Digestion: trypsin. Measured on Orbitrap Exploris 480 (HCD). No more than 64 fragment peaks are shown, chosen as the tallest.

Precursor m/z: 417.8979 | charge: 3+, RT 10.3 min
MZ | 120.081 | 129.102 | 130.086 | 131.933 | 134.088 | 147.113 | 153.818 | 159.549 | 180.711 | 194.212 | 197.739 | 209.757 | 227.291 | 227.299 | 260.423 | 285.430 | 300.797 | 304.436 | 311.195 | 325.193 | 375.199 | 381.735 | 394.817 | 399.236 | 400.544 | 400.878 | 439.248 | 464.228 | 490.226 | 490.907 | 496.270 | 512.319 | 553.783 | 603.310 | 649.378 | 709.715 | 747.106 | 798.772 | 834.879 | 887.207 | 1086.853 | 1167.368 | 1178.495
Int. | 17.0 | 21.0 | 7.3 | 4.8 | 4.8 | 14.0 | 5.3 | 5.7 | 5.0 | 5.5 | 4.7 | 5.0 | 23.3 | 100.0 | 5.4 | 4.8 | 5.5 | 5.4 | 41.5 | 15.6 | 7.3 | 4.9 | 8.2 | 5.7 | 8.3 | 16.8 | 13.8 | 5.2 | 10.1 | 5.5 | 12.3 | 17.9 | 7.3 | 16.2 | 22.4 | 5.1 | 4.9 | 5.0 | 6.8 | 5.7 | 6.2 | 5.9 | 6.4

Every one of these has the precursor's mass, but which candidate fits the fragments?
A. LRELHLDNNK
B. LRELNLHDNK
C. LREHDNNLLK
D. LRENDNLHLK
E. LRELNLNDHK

Best fit: A
Matched b and y ion counts: 11 for A, 4 for B, 2 for C, 2 for D and 3 for E.

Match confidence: firm
Peak assignments:
649.38 → b5
129.10 → y1-H2O
512.32 → b4
603.31 → y5
325.19 → b5^2
147.11 → y1
439.25 → b7^2
496.27 → b8^2
490.23 → y4
130.09 → y1-NH3
375.20 → y3
399.24 → b3
381.74 → b6^2